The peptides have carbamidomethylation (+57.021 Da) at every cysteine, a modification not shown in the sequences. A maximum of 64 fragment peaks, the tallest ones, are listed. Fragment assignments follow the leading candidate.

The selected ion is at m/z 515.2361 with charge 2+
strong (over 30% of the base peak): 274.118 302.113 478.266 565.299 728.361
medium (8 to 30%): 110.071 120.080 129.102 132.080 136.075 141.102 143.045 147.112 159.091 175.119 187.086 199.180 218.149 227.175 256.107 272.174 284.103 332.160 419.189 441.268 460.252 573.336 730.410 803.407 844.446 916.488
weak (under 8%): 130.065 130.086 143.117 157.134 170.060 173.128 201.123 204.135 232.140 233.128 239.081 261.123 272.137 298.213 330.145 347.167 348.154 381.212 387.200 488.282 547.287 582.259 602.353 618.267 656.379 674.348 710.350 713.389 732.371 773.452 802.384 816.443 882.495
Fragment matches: [(147.112, "y1"), (218.149, "y2"), (381.212, "y3"), (478.266, "y4"), (565.299, "y5"), (728.361, "y6"), (302.113, "b2"), (129.102, "y1-H2O"), (130.086, "y1-NH3"), (201.123, "y2-NH3"), (460.252, "y4-H2O"), (547.287, "y5-H2O"), (710.350, "y6-H2O"), (284.103, "b2-H2O"), (274.118, "a2"), (233.128, "int. PY-CO"), (261.123, "int. PY"), (330.145, "int. YSP-H2O"), (332.160, "int. PYA"), (348.154, "int. YSP"), (419.189, "int. SPYA"), (136.075, "Y immonium"), (159.091, "W immonium")]
Call: DWYSPYAK
Confidence: 0.99
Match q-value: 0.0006 | Protein match: Inactive phospholipase D5 (PLD5, Q8N7P1) | Position in protein: 493-500

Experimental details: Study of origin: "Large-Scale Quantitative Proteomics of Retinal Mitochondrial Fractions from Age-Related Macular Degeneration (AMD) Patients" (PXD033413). Source organism: Homo sapiens. Sample details: material: retinal pigment epithelium, organelle-enriched fraction; clinical group: no AMD (Minnesota Grading System stage 1). Digest: trypsin. Data were collected on Orbitrap Fusion Lumos.